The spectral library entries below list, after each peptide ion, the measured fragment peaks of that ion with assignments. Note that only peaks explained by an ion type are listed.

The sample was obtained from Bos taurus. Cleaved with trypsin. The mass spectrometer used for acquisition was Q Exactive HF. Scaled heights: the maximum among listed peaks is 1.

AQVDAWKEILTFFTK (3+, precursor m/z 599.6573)
[
[129.102 0.43] "y1-H2O"
[130.086 0.09] "y1-NH3"
[147.112 0.21] "y1"
[159.091 0.49] "immonium W"
[172.107 0.07] "a2"
[183.076 0.60] "b2-NH3"
[187.107 0.05] "int VD-CO"
[200.103 1.00] "b2"
[215.102 0.11] "int VD"
[230.150 0.08] "y2-H2O"
[248.160 0.34] "y2"
[249.123 0.08] "int TF"
[286.139 0.15] "int VDA"
[299.168 0.07] "b3"
[315.183 0.09] "int WK"
[373.149 0.05] "int DAW"
[395.228 0.25] "y3"
[397.171 0.07] "b4-NH3"
[444.225 0.10] "int WKE"
[472.217 0.05] "int VDAW"
[542.295 0.20] "y4"
[563.826 0.08] "y9^2+"
[643.343 0.36] "y5"
[656.867 0.06] "y10^2+"
[657.366 0.08] "y10^2+ 13C"
[692.387 0.12] "y11^2+"
[749.899 0.24] "y12^2+"
[756.428 0.39] "y6"
[799.435 0.36] "y13^2+"
[799.935 0.38] "y13^2+ 13C"
[854.947 0.20] "y14-NH3^2+"
[869.516 0.21] "y7"
[928.449 0.11] "b8"
[980.534 0.08] "y8-H2O"
[998.551 0.44] "y8"
[1126.650 0.21] "y9"
[1312.728 0.04] "y10"
]
Certainty: secure, 99%

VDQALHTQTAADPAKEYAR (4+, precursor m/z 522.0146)
[
[169.097 0.19] "int PA"
[173.092 0.04] "int TA"
[175.119 0.10] "y1"
[187.108 0.14] "a2"
[213.087 0.04] "int DP"
[215.102 0.15] "b2"
[230.112 0.04] "int TQ"
[239.113 0.04] "int HT"
[244.092 0.15] "int DQ"
[251.149 0.05] "int LH"
[315.129 0.08] "int DQA"
[333.683 0.07] "y5^2+"
[409.219 0.13] "y3"
[417.727 1.00] "y7^2+"
[475.238 0.06] "y8^2+"
[510.755 0.07] "y9^2+"
[520.260 0.11] "y14^3+"
[538.262 0.24] "y4"
[546.280 0.06] "y10^2+"
[581.631 0.07] "y16^3+"
[596.800 0.07] "y11^2+"
[652.327 0.05] "y12-NH3^2+"
[662.660 0.18] "y18^3+"
[666.354 0.24] "y5"
[711.351 0.14] "y13^2+"
[737.396 0.19] "y6"
[770.876 0.06] "y14-H2O^2+"
[779.882 0.17] "y14^2+"
[834.445 0.38] "y7"
[836.436 0.07] "y15^2+"
[949.467 0.07] "y8"
]
Certainty: secure, 99%

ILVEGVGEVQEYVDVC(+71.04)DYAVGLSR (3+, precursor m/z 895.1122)
[
[185.165 0.10] "int LV-CO"
[187.108 0.10] "int VD-CO"
[199.181 0.13] "a2"
[201.124 0.09] "int LS"
[213.158 0.06] "int LV"
[215.103 0.09] "int VD"
[227.175 0.22] "b2"
[228.135 0.10] "int VQ"
[229.118 0.09] "int VE"
[245.125 0.07] "y2-NH3"
[262.151 0.22] "y2"
[270.181 0.05] "int VGL"
[286.141 0.08] "int VEG"
[290.081 0.13] "int C(+71.04)D"
[314.171 0.05] "int VDV"
[375.234 0.07] "y3"
[378.163 0.07] "int YVD"
[399.227 0.06] "int LVEG"
[432.256 0.44] "y4"
[453.143 0.07] "int C(+71.04)DY"
[512.309 0.12] "b5"
[524.177 0.05] "int C(+71.04)DYA"
[531.326 0.31] "y5"
[602.361 0.27] "y6"
[611.376 0.20] "b6"
[765.426 0.40] "y7"
[797.440 0.21] "b8"
[880.453 0.34] "y8"
[1024.557 0.08] "b10"
[1054.498 1.00] "y9"
[1153.598 0.46] "b11"
[1268.594 0.59] "y11"
[1316.685 0.14] "b12"
[1367.662 0.19] "y12"
[1530.753 0.09] "b14"
]
Certainty: secure, 99%

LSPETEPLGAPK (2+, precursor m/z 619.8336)
[
[86.097 0.21] "immonium L/I"
[102.055 0.01] "immonium E"
[129.102 0.05] "y1-H2O"
[147.113 0.03] "y1"
[173.128 0.14] "a2"
[185.092 0.02] "int SP"
[199.108 0.21] "int PE-CO"
[201.123 0.10] "b2"
[226.155 0.03] "y2-H2O"
[227.102 0.31] "int PE"
[244.165 0.20] "y2"
[291.683 0.02] "y6^2+"
[310.140 0.02] "int PET-H2O"
[315.202 0.02] "y3"
[328.150 0.07] "int PET"
[339.203 0.03] "int PLGA"
[372.223 0.05] "y4"
[457.194 0.06] "int PETE"
[510.772 0.26] "y10-H2O^2+"
[519.776 1.00] "y10^2+"
[563.295 0.06] "y11^2+"
[582.360 0.23] "y6"
[711.403 0.07] "y7"
[812.452 0.34] "y8"
[923.489 0.03] "y9-H2O"
[941.493 0.15] "y9"
[1038.540 0.11] "y10"
]
Certainty: secure, 99%